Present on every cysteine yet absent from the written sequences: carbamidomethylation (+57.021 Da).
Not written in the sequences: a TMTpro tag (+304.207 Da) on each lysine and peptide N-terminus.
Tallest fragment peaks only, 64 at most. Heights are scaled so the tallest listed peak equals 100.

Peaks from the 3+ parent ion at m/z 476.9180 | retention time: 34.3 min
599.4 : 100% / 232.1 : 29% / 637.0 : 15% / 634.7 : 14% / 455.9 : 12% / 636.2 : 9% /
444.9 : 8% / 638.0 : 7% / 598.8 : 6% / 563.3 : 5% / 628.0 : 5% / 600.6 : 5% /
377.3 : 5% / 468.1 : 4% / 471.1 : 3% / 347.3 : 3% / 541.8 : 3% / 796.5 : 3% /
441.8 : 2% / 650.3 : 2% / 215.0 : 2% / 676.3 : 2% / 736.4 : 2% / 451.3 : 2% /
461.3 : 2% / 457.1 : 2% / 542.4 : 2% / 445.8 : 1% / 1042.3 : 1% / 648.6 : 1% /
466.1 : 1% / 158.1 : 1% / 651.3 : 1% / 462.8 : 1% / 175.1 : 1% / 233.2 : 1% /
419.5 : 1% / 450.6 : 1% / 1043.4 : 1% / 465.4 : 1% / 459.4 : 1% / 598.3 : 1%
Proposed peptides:
#1 RYELSEDGR (0.99)
Mods: only the fixed ones
Theoretical neutral mass: 1427.7329 Da
Error: -0.5 ppm
Bond coverage: 6 of 8
Protein: Inactive phospholipase C-like protein 1 (Plcl1, Q3USB7)
Position in protein: 360-368
Neutral mass: 1427.732 Da
Order not fixed by the main ion series: Y2-E3, S5-E6
Ions assigned: 599.4 = b(7)(2+); 232.1 = y(2); 563.3 = y(5); 628.0 = b(8)(2+); 377.3 = b(3)(2+); 471.1 = prec-H2O(3+); 347.3 = y(3); 541.8 = b(6)(2+); 215.0 = y(2)-NH3; 676.3 = y(6); 736.4 = b(3)-NH3; 461.3 = b(1)

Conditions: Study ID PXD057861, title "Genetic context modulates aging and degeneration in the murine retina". The origin of the sample is Mus musculus. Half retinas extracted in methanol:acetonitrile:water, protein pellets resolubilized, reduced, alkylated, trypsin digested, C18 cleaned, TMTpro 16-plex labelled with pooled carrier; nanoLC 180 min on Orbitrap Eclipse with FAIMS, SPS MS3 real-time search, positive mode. Sample details: material: retina; mixed conditions: nine mouse strains at 4, 12 and 18 months, both sexes, plus pooled carrier channel. Proteolysis was carried out with trypsin. Acquisition details: instrument Orbitrap Eclipse, fragmentation CID. Fragment m/z values are accurate only to about 0.5.